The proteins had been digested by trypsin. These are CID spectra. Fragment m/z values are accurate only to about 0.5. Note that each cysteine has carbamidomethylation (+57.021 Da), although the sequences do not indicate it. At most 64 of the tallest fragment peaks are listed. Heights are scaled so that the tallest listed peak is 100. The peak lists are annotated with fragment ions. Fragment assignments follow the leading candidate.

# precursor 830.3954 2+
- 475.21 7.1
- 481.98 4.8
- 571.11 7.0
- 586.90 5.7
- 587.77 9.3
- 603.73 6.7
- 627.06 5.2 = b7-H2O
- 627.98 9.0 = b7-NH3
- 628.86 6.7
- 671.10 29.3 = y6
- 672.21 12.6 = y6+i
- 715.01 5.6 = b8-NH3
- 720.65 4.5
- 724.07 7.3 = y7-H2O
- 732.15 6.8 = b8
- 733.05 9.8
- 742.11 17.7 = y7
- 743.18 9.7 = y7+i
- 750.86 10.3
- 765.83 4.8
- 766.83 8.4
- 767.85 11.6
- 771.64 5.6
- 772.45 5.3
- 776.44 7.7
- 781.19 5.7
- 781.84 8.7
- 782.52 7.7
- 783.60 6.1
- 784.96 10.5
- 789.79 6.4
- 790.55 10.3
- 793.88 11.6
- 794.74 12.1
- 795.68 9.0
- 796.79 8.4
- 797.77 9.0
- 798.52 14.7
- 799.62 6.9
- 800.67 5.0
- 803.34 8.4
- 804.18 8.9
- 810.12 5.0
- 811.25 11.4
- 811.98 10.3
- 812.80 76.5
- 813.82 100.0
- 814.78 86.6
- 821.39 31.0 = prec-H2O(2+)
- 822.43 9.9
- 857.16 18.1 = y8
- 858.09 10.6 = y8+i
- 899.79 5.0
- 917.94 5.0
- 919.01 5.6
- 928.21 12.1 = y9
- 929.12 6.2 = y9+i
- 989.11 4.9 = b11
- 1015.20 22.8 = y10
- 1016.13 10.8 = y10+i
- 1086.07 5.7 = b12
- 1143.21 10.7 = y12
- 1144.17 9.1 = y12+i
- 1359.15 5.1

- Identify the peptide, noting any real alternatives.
  QTASEGASADAPVAQEK
Assignment confidence: near certain, 99%

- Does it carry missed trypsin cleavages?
  Zero missed sites.

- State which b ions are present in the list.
  b8, b11 and b12.

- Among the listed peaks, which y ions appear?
  y6, y7, y8, y9, y10 and y12.

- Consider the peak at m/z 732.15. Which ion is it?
  mz=732.15; ion=b8; description=the first 8 residues (QTASEGAS), charge 1+